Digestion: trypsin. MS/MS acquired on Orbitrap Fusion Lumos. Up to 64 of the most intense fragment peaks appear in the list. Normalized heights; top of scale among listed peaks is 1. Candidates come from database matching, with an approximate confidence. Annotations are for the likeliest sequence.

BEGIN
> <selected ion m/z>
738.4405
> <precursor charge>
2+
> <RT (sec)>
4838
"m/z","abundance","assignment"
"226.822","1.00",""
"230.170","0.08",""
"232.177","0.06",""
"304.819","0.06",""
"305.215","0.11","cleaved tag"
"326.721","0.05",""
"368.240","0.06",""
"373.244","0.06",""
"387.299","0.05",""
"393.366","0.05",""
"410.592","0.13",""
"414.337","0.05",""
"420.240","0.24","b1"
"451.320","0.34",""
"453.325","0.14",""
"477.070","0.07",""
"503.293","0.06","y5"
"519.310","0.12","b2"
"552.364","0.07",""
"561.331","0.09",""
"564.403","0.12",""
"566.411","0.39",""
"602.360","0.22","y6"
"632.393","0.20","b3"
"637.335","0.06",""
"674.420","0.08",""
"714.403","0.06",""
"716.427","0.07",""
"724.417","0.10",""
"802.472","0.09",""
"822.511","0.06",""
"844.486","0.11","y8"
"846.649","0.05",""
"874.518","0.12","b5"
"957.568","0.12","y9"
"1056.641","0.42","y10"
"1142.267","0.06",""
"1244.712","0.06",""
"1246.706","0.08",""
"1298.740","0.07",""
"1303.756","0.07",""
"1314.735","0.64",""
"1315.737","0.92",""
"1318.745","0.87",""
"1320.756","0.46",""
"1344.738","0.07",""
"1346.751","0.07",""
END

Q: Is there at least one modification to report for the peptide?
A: Affirmative: a TMTpro tag on the N-terminus.

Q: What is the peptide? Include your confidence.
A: [+304.2071]-DVILEVTGGIR, high, 99%

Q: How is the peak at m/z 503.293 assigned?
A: The ion at m/z 503.293 is y5, corresponding to the last 5 residues (TGGIR), charge 1+.

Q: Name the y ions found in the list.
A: y5, y6, y8, y9 and y10.

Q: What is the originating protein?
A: Guanosine monophosphate reductase (B9G79_10140, A0A1Z3N8V4), residues 298 to 308 (not unique: other genes encoding it, 1).

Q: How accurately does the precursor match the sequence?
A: Using the theoretical m/z of 738.4413, one obtains an error of -1.0 ppm.